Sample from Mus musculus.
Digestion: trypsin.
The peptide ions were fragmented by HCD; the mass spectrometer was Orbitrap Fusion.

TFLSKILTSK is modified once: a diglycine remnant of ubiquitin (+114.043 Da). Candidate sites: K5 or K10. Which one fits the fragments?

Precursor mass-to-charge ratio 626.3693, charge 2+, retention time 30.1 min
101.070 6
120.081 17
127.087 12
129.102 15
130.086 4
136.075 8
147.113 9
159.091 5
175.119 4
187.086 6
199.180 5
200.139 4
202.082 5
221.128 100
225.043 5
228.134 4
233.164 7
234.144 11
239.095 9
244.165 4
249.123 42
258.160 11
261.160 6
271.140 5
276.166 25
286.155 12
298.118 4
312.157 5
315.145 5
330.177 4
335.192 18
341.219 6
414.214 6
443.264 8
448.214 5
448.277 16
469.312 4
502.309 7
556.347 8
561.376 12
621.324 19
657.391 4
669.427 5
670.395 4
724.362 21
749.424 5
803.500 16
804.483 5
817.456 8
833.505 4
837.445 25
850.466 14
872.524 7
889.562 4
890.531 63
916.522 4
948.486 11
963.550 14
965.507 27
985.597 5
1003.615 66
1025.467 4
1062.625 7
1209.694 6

Localized to K5: TFLSK[+114.0429]ILTSK. What is seen for y2 at 234.144, y3 at 335.192 and y4 at 448.277 fits K5 and does not fit K10.

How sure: 99%
Peak assignments: 147.113 = y1, 234.144 = y2, 335.192 = y3, 448.277 = y4, 803.500 = y6, 890.531 = y7, 1003.615 = y8, 502.309 = y8++, 249.123 = b2, 129.102 = y1-H2O, 130.086 = y1-NH3, 872.524 = y7-H2O, 985.597 = y8-H2O, 221.128 = a2, 233.164 = FL-CO internal, 261.160 = FL internal, 330.177 = SK[+114.0429] internal, 443.264 = LSK[+114.0429] internal, 469.312 = K[+114.0429]IL internal, 556.347 = LSK[+114.0429]I internal, 120.081 = imm(F)
Likely interfering peptide: VWQLYIGDTR (2+), giving 175.119 = y1, 276.166 = y2, 286.155 = b2, 414.214 = b3, 448.214 = y4, 724.362 = y6, 837.445 = y7, 965.507 = y8